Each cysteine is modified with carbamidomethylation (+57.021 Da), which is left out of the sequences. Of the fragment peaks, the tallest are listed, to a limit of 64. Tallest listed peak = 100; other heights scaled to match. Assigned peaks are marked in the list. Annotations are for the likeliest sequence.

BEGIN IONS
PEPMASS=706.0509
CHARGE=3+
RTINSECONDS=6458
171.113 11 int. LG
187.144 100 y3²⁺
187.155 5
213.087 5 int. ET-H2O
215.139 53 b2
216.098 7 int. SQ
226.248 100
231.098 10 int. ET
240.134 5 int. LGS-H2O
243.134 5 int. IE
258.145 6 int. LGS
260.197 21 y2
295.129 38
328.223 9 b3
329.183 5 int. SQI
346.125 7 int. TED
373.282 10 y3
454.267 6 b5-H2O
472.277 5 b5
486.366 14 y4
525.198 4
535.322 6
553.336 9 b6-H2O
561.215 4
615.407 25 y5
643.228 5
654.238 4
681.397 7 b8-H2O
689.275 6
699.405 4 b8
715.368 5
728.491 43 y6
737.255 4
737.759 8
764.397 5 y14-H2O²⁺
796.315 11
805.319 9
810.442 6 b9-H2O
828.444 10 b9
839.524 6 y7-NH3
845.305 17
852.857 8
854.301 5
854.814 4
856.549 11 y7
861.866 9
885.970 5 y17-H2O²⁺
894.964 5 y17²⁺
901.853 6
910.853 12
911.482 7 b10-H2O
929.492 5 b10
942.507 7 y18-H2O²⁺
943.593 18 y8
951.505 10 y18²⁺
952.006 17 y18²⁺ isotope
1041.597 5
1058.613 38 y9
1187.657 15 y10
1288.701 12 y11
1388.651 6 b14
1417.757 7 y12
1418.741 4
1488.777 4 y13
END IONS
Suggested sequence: TILGSVGAETEDSQIELLLK [firm]
Modifications: none
Molecular formula: C92H158N22O34
Monoisotopic mass: 2115.1311 Da
Precursor mass error: -0.1 ppm
Intensity explained: 67%
Bond coverage: 15 of 19
Measured neutral mass: 2115.131 Da
Order not fixed by the main ion series: T1-I2, G4-S5, V6-G7, L19-K20

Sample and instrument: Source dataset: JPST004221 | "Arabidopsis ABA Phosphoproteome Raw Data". The origin of the sample is Arabidopsis thaliana. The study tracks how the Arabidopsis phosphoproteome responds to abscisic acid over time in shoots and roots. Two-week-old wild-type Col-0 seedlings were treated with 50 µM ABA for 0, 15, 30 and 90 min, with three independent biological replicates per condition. Sample conditions: strain: Col-0; genotype: wild type; material: shoot; treatment: abscisic acid (ABA); dose: 50 µM; time: 90 min; extract: phosphopeptide enrichment (HAMMOC). Digestion: trypsin. The measurements used Q Exactive as the mass spectrometer and HCD for fragmentation.